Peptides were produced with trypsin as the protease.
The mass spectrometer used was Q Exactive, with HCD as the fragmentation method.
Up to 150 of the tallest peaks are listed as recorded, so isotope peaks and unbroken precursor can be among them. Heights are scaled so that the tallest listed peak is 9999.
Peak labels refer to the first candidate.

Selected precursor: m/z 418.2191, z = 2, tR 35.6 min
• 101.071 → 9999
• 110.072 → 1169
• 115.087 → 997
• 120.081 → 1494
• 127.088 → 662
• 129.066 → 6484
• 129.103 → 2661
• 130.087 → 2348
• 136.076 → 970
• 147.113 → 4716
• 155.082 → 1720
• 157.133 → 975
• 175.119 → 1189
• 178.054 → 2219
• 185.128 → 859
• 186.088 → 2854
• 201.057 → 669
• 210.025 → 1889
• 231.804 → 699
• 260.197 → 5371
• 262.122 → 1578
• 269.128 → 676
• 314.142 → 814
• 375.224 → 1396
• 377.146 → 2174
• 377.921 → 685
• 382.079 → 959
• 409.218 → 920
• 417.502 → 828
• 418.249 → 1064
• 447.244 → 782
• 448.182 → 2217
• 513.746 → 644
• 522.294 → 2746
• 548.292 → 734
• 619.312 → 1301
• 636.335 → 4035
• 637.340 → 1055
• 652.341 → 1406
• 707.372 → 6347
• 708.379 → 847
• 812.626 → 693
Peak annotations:
mz,ion
147.113,y1 +K
260.197,y2 +I
375.224,y3 +D
522.294,y4 +F
636.335,y5 +N
707.372,y6 +A
129.066,b2 +GA
314.142,b4 +AN
129.103,y1-H2O
130.087,y1-NH3
619.312,y5-NH3
101.071,a2
409.218,precursor-H2O(2+)
186.088,AN internal
377.146,NFD internal
448.182,ANFD internal
120.081,immonium F
637.340,y5 M+1
708.379,y6 M+1
Proposed peptides:
  GAANFDIK, probability 99%
Elemental formula: C37H58N10O12 | Calculated mass: 834.4236 Da | Precursor mass error: +0.1 ppm | Observed mass: 834.424 Da | Residues the ladder does not order: G1-A2